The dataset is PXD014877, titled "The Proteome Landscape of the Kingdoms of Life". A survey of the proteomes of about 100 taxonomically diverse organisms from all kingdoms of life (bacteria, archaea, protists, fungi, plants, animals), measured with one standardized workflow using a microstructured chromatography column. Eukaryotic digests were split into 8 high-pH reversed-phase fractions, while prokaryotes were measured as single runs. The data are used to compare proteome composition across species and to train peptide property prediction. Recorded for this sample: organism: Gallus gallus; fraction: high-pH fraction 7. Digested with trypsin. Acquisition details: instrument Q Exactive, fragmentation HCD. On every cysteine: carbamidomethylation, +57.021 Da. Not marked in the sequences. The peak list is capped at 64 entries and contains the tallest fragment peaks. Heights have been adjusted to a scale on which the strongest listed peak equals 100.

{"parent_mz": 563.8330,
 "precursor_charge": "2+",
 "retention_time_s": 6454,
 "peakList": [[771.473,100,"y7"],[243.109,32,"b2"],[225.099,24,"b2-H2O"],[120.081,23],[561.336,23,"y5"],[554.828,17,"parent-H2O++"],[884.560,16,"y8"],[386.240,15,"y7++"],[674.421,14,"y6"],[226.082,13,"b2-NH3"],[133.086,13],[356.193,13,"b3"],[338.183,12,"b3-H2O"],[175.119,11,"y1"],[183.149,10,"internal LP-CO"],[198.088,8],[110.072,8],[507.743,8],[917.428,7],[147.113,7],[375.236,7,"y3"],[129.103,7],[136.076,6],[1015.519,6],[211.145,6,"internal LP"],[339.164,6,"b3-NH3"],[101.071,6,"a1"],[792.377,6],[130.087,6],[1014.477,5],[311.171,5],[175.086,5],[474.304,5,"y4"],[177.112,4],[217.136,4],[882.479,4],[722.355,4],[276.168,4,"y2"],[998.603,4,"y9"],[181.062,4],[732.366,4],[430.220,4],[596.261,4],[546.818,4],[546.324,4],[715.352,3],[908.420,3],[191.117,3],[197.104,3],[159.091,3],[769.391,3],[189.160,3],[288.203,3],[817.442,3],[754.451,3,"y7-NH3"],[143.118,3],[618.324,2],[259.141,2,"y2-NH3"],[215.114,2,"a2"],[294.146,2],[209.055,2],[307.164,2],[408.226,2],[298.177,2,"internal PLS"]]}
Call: QNLPLSVVTR, confident
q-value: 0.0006
Protein's organism: Gallus gallus